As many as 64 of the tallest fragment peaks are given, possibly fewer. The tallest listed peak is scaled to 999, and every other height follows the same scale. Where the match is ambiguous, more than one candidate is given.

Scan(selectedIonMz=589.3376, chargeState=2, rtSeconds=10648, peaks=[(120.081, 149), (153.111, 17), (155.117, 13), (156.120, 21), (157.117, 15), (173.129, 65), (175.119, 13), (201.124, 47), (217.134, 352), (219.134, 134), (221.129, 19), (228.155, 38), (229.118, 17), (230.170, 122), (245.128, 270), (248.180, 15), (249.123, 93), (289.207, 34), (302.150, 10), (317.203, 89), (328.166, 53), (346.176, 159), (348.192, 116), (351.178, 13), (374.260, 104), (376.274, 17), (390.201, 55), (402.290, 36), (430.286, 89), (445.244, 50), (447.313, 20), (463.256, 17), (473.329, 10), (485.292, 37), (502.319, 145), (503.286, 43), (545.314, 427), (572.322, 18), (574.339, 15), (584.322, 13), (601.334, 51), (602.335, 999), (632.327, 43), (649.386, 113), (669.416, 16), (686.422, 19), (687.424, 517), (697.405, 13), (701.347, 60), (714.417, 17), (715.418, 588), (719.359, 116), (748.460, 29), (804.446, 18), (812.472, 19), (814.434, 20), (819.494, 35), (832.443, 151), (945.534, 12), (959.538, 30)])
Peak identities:
219.134 y2 +TV
463.256 y4 +PF
317.203 b1 +[TMT6plex]-S
430.286 b2 +L
545.314 b3 +D
602.335 b4 +G
715.418 b5 +I
812.472 b6 +P
959.538 b7 +F
201.124 y2-H2O
348.192 y3-H2O
445.244 y4-H2O
584.322 b4-H2O
697.405 b5-H2O
289.207 a1
402.290 a2
574.339 a4
687.424 a5
217.134 PF-CO internal
221.129 FT-CO internal
229.118 LD internal
245.128 PF internal
249.123 FT internal
328.166 PFT-H2O internal
346.176 PFT internal
120.081 imm(F)
230.170 whole tag
Assignment: [TMT6plex]-SLDGIPFTV
Match confidence: 99%
Modifications: a TMT 6/10/11-plex tag on the N-terminus
Theoretical neutral mass: 1176.6593 Da
Cleavages seen: 7 of 8
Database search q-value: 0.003
Species: Homo sapiens
Peptide ends: one end was not made by the enzyme

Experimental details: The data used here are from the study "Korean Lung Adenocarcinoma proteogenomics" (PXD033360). The sample analysed here came from Homo sapiens. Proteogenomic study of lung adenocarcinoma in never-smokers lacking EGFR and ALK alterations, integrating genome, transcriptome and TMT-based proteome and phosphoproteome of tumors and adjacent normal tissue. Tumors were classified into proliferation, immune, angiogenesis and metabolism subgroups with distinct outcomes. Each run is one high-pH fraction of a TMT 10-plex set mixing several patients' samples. Recorded for this sample: material: lung tissue; clinical group: never-smoker lung adenocarcinoma without EGFR or ALK alteration; extract: tryptic peptides, high-pH reversed-phase fraction, global proteome; fraction: 23. Digestion: trypsin. Mass spectrometer Q Exactive, fragmentation HCD.